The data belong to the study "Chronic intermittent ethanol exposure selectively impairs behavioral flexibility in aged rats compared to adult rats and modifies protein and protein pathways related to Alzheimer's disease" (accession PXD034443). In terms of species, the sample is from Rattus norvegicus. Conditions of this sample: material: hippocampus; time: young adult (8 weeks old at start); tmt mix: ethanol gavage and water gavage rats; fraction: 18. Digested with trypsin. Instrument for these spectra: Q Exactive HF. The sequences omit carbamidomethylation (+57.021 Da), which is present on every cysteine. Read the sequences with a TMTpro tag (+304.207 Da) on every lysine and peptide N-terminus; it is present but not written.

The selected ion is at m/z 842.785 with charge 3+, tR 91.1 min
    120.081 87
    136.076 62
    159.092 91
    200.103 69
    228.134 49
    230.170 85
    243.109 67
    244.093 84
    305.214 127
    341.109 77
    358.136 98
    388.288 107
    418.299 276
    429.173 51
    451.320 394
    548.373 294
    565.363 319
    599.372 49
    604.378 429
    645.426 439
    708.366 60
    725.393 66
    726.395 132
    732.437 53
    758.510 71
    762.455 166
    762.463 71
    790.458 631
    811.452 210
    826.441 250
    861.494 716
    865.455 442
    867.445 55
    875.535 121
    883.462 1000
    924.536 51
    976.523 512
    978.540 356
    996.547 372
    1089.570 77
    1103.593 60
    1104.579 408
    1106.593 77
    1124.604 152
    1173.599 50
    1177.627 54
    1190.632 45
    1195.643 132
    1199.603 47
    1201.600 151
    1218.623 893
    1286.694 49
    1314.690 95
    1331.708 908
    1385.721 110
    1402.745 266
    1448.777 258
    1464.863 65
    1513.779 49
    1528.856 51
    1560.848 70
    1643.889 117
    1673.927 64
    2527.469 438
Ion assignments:
451.320: y1
565.363: y2
725.393: y3
826.441: y4
883.462: y5
996.547: y6
1124.604: y7
1195.643: y8
418.299: b1
604.378: b2
790.458: b3
861.494: b4
976.523: b5
1104.579: b6
1218.623: b7
1331.708: b8
1402.745: b9
1643.889: b11
708.366: y3-NH3
865.455: y5-H2O
978.540: y6-H2O
1106.593: y7-H2O
1177.627: y8-H2O
1201.600: b7-NH3
1314.690: b8-NH3
1385.721: b9-NH3
1513.779: b10-NH3
762.463: a3
1190.632: a7
200.103: internal-AQ
228.134: internal-NL
243.109: internal-QN
244.093: internal-DQ
358.136: internal-DQN
429.173: internal-ADQN
159.092: W immonium
305.214: intact tag
What it could be:
- LWWADQNLAQLGTCNK [near certain, 99%]
Mods: only the fixed ones | Calculated mass: 2525.3346 Da | Explained intensity: 75% | Backbone bonds with an ion: 15 of 15 | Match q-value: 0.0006